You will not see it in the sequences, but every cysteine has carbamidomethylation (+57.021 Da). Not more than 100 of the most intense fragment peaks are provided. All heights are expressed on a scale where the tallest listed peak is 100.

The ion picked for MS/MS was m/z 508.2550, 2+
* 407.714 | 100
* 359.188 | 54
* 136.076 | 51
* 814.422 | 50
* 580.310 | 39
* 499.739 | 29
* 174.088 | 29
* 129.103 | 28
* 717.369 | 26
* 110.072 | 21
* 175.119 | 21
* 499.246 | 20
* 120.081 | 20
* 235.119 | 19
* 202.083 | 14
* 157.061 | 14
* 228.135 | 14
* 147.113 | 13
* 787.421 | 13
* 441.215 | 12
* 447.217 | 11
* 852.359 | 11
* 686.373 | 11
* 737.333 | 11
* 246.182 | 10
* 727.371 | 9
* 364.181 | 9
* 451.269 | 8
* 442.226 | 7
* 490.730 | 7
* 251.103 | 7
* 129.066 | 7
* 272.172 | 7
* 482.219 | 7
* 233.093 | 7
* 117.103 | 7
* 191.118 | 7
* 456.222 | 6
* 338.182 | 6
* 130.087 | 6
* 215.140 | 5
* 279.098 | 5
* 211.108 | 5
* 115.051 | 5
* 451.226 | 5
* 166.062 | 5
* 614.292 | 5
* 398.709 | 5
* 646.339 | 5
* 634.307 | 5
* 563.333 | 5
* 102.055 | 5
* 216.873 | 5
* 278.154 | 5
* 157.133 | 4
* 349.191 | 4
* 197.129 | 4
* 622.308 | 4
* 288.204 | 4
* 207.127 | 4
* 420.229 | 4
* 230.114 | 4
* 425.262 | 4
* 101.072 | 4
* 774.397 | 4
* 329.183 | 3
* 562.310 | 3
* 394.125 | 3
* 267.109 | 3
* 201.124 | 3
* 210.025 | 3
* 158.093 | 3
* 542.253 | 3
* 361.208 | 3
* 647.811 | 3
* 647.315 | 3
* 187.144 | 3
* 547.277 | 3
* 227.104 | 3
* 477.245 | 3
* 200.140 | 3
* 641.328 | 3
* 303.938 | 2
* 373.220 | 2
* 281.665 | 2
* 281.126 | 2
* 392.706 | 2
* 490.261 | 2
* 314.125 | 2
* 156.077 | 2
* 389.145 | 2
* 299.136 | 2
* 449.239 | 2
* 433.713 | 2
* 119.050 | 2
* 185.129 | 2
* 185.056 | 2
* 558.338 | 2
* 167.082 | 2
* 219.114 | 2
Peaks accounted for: y1+ +R (175.119) | y2+ +Y (338.182) | y3+ +L (451.269) | y4+ +E (580.310) | y5+ +H (717.369) | y5++ (359.188) | y6+ +P (814.422) | y6++ (407.714) | y7++ +S (451.226) | b2+ +NS (202.083) | b3+ +P (299.136) | y1-NH3+ (158.093) | y6-H2O++ (398.709) | y7-H2O++ (442.226) | b2-NH3+ (185.056) | b3-H2O+ (281.126) | a2+ (174.088) | p-H2O++ (499.246) | p-NH3++ (499.739) | int. PH (235.119) | int. HE (267.109) | int. PHEL (477.245) | Imm-E (102.055) | Imm-H (110.072) | Imm-Y (136.076)
Sequences that fit:
* NSPHELYR 0.99
Mods: none
Molecular formula: C44H66N14O14
Precursor error: +7.0 ppm
Intensity explained: 55%
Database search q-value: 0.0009
From protein: Collagen alpha-2(VI) chain (Col6a2, Q02788)
Residues: 221-228
Taxon: Mus musculus
Precursor neutral mass: 1014.495 Da
Specificity: one end was not made by the enzyme
Stretches of unproven order: none

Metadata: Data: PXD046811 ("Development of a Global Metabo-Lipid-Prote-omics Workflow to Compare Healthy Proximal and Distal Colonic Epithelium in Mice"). This one is from Mus musculus. Conditions of this sample: genotype: wild type; health: healthy. Peptides were generated by digestion with trypsin. MS instrument: Q Exactive HF-X | fragmentation: HCD.